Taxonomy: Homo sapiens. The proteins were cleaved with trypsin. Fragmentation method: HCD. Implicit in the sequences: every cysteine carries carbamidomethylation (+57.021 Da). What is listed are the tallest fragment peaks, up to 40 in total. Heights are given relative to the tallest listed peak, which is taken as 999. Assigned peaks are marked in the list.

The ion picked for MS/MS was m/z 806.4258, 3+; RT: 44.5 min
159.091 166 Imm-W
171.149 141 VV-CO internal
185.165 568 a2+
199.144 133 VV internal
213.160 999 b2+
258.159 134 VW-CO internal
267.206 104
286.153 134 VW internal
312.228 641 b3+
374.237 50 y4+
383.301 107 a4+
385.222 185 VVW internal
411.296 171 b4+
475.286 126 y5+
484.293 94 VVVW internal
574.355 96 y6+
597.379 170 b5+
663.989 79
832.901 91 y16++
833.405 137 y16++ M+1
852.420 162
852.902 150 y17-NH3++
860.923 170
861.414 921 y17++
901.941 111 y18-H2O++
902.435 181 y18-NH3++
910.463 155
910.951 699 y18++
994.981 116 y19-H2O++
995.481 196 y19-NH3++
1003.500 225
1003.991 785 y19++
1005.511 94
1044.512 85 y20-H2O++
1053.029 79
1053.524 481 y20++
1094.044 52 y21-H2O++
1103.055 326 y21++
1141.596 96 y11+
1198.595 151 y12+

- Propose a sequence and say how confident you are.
  IVVVWVGTNNHGHTAEQ[Deamidated]VTGGIK (90%)

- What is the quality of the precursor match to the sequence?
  +2.3 ppm, based on a calculated m/z of 806.4239.

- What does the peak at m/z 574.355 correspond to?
  m/z 574.355 corresponds to y6+, i.e. the last 6 residues (VTGGIK), charge 1+.